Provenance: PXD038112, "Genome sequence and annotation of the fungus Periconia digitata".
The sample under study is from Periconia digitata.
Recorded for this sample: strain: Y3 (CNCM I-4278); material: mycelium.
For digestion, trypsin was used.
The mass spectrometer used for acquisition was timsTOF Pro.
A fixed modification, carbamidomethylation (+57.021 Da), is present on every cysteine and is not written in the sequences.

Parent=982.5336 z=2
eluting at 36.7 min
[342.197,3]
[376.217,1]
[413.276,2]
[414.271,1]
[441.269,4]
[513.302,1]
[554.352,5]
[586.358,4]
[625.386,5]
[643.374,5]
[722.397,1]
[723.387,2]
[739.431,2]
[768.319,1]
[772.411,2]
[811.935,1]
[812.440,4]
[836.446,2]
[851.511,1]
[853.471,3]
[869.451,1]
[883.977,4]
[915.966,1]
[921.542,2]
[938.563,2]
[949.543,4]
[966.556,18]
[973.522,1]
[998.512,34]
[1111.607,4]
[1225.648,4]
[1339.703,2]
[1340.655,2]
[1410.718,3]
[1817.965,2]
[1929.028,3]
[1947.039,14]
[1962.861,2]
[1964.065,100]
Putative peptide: LLDVLANNLPEEGPLQTK 0.99
Modified residues: none
Theoretical neutral mass: 1963.0626 Da
Precursor error: -5.1 ppm
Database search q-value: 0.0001
Organism: Periconia digitata
Residues whose order the peaks leave open: P10-E11, P14-L15, Q16-T17
Assigned peaks: 1964.065 (parent), 998.512 (y9), 966.556 (b9), 643.374 (y6), 554.352 (b5), 625.386 (b6), 441.269 (b4), 1111.607 (y10), 949.543 (b9-NH3), 1225.648 (y11), 586.358 (y5), 1410.718 (y13), 853.471 (b8), 342.197 (b3), 1817.965 (b17), 739.431 (b7), 772.411 (y7), 836.446 (b8-NH3), 413.276 (a4), 938.563 (a9), 376.217 (y3), 973.522 (parent-H2O(2+)), 869.451 (y16(2+)), 722.397 (b7-NH3), 811.935 (y15(2+))